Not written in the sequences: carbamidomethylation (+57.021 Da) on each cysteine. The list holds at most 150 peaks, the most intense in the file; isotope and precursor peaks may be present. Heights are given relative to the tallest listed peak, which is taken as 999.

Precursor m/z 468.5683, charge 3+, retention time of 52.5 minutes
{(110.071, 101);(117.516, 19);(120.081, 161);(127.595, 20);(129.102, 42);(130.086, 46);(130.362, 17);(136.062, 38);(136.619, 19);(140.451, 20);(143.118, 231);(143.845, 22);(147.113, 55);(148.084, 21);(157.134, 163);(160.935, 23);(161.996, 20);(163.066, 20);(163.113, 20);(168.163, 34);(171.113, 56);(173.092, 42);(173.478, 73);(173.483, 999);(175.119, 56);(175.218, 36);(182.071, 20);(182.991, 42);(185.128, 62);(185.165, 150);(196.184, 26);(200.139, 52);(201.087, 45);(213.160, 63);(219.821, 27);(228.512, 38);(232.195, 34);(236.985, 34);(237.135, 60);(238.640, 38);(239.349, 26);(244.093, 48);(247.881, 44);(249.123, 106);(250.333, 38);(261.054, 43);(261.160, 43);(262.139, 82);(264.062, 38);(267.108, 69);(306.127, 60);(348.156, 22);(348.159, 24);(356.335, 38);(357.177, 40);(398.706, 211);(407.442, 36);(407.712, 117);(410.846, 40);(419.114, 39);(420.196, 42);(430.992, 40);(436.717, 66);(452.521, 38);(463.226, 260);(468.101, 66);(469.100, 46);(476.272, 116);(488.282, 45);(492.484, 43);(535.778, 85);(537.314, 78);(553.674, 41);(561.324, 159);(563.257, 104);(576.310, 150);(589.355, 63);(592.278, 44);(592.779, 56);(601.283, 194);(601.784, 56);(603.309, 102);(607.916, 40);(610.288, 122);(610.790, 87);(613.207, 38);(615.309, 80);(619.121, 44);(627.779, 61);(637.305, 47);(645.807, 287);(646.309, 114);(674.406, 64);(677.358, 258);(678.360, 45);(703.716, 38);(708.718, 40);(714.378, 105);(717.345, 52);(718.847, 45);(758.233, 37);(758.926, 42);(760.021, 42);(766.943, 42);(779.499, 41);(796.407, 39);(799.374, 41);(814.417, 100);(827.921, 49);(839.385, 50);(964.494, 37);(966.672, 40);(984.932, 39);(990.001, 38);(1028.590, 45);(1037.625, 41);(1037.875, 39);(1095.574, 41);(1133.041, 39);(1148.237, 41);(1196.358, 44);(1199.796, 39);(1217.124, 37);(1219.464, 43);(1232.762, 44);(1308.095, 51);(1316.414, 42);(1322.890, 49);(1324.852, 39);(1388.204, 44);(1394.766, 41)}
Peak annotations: 645.807 -> y12^2 | 463.226 -> y5 | 677.358 -> y7 | 398.706 -> y8-H2O^2 | 601.283 -> y11-H2O^2 | 157.134 -> a2 | 120.081 -> imm F | 576.310 -> y6 | 610.288 -> y11^2 | 407.712 -> y8^2 | 646.309 -> y12^2 M+1 | 110.071 -> imm H | 814.417 -> y8 | 610.790 -> y11^2 M+1 | 185.128 -> b2 | 601.784 -> y11-H2O^2 M+1 | 175.119 -> y1 | 678.360 -> y7 M+1 | 796.407 -> y8-H2O | 348.156 -> internal AEF
Assignment: LAEFEHTISSGGR (99%)
Modifications: none
Chemical formula: C60H94N18O21
Error: -0.7 ppm
Matched intensity: 29%
Bonds covered: 7 of 12
From protein: Ysc84 actin-binding domain-containing protein (CHLRE_12g541450v5, A0A2K3D6V8)
Residues: 6-18
Protein's organism: Chlamydomonas reinhardtii
Observed mass: 1402.683 Da

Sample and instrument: The sample is from Chlamydomonas reinhardtii. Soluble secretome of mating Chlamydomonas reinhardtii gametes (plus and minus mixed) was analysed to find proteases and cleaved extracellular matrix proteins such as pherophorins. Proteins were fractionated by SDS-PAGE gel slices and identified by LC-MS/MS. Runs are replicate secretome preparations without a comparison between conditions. Sample conditions: material: soluble secretome of mating gametes; extract: SDS-PAGE gel slice, tryptic digest. Enzymatic digestion was performed using trypsin. Peptides were fragmented with HCD and the spectra were recorded on Orbitrap Fusion.